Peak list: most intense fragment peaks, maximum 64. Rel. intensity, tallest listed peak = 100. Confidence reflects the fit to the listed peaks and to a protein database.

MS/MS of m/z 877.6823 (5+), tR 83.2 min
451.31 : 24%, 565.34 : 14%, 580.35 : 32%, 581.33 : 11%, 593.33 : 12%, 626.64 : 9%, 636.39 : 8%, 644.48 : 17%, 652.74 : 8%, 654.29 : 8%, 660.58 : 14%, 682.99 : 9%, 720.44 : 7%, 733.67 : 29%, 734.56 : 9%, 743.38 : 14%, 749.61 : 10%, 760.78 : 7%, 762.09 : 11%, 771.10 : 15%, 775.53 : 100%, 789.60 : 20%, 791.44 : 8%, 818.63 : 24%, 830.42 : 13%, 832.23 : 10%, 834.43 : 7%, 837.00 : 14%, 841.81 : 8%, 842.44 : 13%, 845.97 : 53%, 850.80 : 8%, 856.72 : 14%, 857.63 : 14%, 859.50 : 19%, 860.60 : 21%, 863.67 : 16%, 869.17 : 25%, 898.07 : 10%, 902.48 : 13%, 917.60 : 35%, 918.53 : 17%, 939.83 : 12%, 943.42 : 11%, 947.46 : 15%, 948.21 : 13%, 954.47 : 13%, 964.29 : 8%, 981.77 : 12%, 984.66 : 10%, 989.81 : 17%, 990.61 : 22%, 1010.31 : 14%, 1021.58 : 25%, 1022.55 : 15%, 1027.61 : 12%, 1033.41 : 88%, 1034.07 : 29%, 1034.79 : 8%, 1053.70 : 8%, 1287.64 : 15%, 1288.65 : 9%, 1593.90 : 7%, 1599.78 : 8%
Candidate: (tmtpro)-K(tmtpro)AADGVTLTGINQTGDQSGQNK(tmtpro)PSSVSSYEK(tmtpro) (99%)
Mods: a TMTpro tag on the N-terminus, a TMTpro tag on K1, a TMTpro tag on K22 and a TMTpro tag on K31 | Chemical formula: C163[13C]28H315N43[15N]8O64 | Monoisotopic mass: 4383.3664 Da | Precursor error: +2.0 ppm | Intensity explained: 39% | Bond coverage: 15 of 30 | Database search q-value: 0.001 | Source protein: Isoform 2 of Protein kinase C and casein kinase substrate in neurons 2 protein (Pacsin2, Q9QY17-2) | Species: Rattus norvegicus | Neutral mass: 4383.375 Da
Fragment matches:
y1: 451.31
y2: 580.35
y2 isotope: 581.33
b7^2+: 626.64
y9^2+: 644.48
b8^2+: 682.99
b9^2+: 733.67
y3: 743.38
b10^2+: 762.09
b2-17: 791.44
b11^2+: 818.63
y4: 830.42
y10^2+: 860.60
y5: 917.60
y5 isotope: 918.53
b13^2+: 939.83
y12^2+: 981.77
b22^3+: 1033.41
b5-17: 1034.79
y14^2+: 1053.70
y9: 1287.64
y9 isotope: 1288.65

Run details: The sample is from Rattus norvegicus. Sample conditions: strain: Sprague Dawley; material: supraoptic nucleus (neuronal cell bodies); group: treatments mixed within TMT plex: control and 48 h water deprivation; fraction: 13. Digestion: trypsin. Run on Orbitrap Fusion Lumos, fragmented with CID. Expect fragment mass errors of up to 0.5 m/z.